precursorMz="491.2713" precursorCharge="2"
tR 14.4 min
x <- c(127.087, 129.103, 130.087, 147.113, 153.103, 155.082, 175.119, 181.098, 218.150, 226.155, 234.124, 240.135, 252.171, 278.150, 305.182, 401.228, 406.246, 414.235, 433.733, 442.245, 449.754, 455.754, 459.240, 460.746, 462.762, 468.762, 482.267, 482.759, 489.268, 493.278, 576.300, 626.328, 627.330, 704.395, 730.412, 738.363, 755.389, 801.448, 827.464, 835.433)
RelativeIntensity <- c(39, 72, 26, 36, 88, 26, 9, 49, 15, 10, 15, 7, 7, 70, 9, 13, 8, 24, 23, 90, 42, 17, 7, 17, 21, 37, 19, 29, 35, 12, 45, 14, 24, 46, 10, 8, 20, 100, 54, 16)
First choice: T[-18.0106]PPKSPSSAK, 90%
Modified residues: dehydration on T1 | Precursor mass error: -1.1 ppm | Species: Homo sapiens | Residues the ladder does not order: P6-S7
Interpreted peaks: 129.10 y1-H2O; 130.09 y1-NH3; 147.11 y1; 153.10 a2; 181.10 b2; 218.15 y2; 226.16 internal-PK; 278.15 b3; 305.18 y3; 401.23 y8++; 406.25 b4; 449.75 y9++; 482.27 prec-H2O++; 482.76 prec-NH3++; 489.27 y5; 493.28 b5; 576.30 y6; 704.40 y7; 801.45 y8; 835.43 b9

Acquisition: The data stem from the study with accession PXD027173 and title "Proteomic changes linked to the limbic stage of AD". Material from Homo sapiens was analysed. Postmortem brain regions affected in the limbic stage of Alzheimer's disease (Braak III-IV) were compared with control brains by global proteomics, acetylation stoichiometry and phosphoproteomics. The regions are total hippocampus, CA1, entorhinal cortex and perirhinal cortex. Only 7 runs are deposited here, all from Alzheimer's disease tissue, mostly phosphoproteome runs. Experimental condition: material: brain tissue, hippocampal formation; clinical group: Alzheimer's disease (Braak stage III-IV); extract: Fe(III)-IMAC phosphopeptide enrichment. The peptides come from proteins digested with trypsin. Precursors were fragmented using HCD; instrument: Q Exactive HF.